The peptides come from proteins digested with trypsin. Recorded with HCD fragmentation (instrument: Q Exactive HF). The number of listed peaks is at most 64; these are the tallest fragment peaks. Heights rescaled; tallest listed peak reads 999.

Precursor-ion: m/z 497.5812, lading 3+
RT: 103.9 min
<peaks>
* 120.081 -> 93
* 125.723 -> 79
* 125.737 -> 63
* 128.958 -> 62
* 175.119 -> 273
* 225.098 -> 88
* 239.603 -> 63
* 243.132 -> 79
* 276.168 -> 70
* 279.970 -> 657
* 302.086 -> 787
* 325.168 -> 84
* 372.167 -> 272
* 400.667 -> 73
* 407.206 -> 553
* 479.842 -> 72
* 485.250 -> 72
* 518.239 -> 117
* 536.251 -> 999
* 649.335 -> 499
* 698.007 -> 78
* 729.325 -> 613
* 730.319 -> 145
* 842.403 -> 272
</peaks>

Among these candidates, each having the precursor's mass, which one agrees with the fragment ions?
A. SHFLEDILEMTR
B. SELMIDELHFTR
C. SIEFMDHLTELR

Option A. Matched b and y fragment ions: 12 for A, 2 for B and 1 for C.

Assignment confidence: secure
Peak labels:
m/z 120.081: immonium F
m/z 175.119: y1+
m/z 225.098: b2+
m/z 243.132: b4++
m/z 276.168: y2+
m/z 325.168: y5++
m/z 372.167: b3+
m/z 407.206: y3+
m/z 485.250: b4+
m/z 518.239: y4-H2O+
m/z 536.251: y4+
m/z 649.335: y5+
m/z 729.325: b6+
m/z 842.403: b7+